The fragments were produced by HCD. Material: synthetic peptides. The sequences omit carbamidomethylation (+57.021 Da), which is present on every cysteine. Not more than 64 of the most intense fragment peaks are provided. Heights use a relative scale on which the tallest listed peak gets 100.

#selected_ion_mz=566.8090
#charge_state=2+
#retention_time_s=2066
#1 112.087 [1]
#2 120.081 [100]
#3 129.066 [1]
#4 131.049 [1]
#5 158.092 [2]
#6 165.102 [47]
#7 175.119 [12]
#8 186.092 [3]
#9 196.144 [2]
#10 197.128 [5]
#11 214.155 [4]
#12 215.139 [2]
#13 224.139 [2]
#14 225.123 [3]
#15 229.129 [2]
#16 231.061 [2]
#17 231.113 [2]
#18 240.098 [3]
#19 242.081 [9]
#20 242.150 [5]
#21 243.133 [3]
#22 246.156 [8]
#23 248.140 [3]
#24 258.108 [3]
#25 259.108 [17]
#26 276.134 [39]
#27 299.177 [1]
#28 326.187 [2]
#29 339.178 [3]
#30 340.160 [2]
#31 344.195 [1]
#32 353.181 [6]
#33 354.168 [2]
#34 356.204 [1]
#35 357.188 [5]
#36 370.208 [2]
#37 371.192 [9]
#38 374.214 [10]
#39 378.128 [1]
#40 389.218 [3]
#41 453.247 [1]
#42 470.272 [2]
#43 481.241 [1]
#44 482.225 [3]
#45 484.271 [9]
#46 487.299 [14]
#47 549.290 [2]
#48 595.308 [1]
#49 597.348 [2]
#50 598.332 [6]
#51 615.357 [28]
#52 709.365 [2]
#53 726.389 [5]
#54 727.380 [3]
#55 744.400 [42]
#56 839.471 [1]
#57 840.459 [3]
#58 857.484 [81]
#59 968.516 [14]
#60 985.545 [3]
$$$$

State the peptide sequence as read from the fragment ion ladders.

The precursor has m/z 566.8090 and charge 2+, which gives a neutral mass of 1131.603 Da.

From a start of water plus a proton (19.018), the y ions read from the C-terminal end:
y1 175.119: +156.101 = R
y2 246.156: +71.037 = A
y3 374.214: +128.058 = Q
y4 487.299: +113.085 = L/I
y5 615.357: +128.058 = Q
y6 744.400: +129.043 = E
y7 857.484: +113.084 = L/I
y8 985.545: +128.061 = Q
Delta (MH+ - last y): 147.07 = F

b ladder (N-terminus first), start = proton (1.007):
b2 276.134: +275.127 = a mass that would fit F + Q, or K + M(+15.99)
b3 389.218: +113.084 = L/I

The sequence assigned to this spectrum is FQLEQLQAR, and its computed mass is 1131.604 Da. Telling L from I takes more than these masses.

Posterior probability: 0.99
Fragment matches: 112.087 immonium R-NH3, 120.081 immonium F, 158.092 y1-NH3, 175.119 y1, 214.155 int QL-CO, 215.139 int LE-CO, 225.123 int LE-H2O, 229.129 y2-NH3, 240.098 int EQ-H2O, 242.150 int QL, 243.133 int LE, 246.156 y2, 248.140 a2, 258.108 int EQ, 259.108 b2-NH3, 276.134 b2, 353.181 int QLE-H2O, 356.204 y3-H2O, 357.188 y3-NH3, 370.208 int QLQ, 371.192 int QLE, 374.214 y3, 389.218 b3, 470.272 y4-NH3, 484.271 y8-H2O++, 487.299 y4, 598.332 y5-NH3, 615.357 y5, 726.389 y6-H2O, 727.380 y6-NH3, 744.400 y6, 839.471 y7-H2O, 840.459 y7-NH3, 857.484 y7, 968.516 y8-NH3, 985.545 y8